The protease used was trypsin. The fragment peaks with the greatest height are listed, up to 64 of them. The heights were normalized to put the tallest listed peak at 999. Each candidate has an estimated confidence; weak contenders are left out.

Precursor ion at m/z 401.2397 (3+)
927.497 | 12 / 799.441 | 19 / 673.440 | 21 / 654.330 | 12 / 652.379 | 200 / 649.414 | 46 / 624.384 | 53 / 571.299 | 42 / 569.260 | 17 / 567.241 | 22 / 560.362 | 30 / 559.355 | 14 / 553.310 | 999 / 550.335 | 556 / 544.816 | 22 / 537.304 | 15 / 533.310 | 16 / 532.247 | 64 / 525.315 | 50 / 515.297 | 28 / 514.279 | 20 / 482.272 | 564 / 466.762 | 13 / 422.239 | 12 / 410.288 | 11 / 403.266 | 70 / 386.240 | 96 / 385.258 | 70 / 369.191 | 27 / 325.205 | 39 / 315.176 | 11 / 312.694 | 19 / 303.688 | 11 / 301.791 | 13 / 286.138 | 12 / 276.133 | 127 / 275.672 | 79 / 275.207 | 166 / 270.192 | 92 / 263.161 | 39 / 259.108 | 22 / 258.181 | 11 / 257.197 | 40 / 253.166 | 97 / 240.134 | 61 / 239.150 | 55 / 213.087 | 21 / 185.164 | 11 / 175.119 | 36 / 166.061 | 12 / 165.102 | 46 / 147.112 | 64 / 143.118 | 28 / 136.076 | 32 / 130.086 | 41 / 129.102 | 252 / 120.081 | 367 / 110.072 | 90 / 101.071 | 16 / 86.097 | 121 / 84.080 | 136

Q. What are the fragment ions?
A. y1 +K at 147.11; y2 +K at 275.21; y3 +Q at 403.27; y4 +F at 550.34; y4 2+ at 275.67; y5 2+ +V at 325.21; y8 2+ +PDA at 466.76; y9 2+ +R at 544.82; b2 +IR at 270.19; b4 +PD at 482.27; b5 +A at 553.31; b6 +V at 652.38; b7 +F at 799.44; b8 +Q at 927.50; y1-H2O at 129.10; y1-NH3 at 130.09; y2-H2O at 257.20; y2-NH3 at 258.18; y3-H2O at 385.26; y3-NH3 at 386.24; y4-NH3 at 533.31; b2-NH3 at 253.17; b3-H2O 2+ at 175.12; a5 at 525.32; a6 at 624.38; int. PD at 213.09; int. FQ at 276.13; int. DAV at 286.14; int. RPD at 369.19; imm. K-NH3 at 84.08; imm. L/I at 86.10; imm. Q at 101.07; imm. F at 120.08

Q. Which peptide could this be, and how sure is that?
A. IRPDAVFQKK
Estimated confidence: 99%
Next best: -